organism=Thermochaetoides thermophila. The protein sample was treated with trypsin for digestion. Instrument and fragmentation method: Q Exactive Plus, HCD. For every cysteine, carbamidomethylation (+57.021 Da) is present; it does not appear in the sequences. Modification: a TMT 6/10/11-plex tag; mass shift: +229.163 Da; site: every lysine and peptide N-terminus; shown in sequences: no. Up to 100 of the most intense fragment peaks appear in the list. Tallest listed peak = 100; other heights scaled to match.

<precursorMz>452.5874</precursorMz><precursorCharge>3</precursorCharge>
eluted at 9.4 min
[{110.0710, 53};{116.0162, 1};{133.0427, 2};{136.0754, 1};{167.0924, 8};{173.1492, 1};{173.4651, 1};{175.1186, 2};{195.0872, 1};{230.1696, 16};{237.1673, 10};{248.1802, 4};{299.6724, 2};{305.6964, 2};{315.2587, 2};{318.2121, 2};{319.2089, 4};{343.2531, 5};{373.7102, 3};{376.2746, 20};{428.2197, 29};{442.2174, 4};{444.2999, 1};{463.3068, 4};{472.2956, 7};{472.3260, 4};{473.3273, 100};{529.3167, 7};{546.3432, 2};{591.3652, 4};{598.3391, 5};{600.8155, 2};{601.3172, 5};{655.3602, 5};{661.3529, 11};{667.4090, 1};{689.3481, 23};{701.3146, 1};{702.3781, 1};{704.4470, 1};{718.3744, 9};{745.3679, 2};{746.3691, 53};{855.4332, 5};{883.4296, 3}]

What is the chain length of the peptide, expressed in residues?
8 amino acid residues.

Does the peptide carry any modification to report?
Modifications to report: none.

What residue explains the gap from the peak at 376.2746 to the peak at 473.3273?
The gap amounts to 97.0527; the matching residue is proline (P) at residue mass 97.0528.

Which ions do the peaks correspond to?
110.0710 = imm(H), 133.0427 = imm(C(cam)), 167.0924 = internal GH-CO, 195.0872 = internal GH, 230.1696 = tag ion, 237.1673 = y2++, 305.6964 = y3++, 315.2587 = a1, 343.2531 = b1, 376.2746 = y1, 442.2174 = b6++, 444.2999 = a2, 472.2956 = b2, 473.3273 = y2, 529.3167 = b3, 661.3529 = a4, 667.4090 = y4, 689.3481 = b4, 718.3744 = a5, 746.3691 = b5, 855.4332 = a6, 883.4296 = b6

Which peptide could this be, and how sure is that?
LEGCGHPK
How sure: near certain, 99%

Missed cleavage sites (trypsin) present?
No missed sites.

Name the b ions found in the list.
b1, b2, b3, b4, b5 and b6.

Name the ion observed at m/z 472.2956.
Peak m/z 472.2956 -> b2: the first 2 residues (LE), charge 1+.

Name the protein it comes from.
Uncharacterized protein (CTHT_0011320, G0S0V0, Chaetomium thermophilum), residues 22 to 29.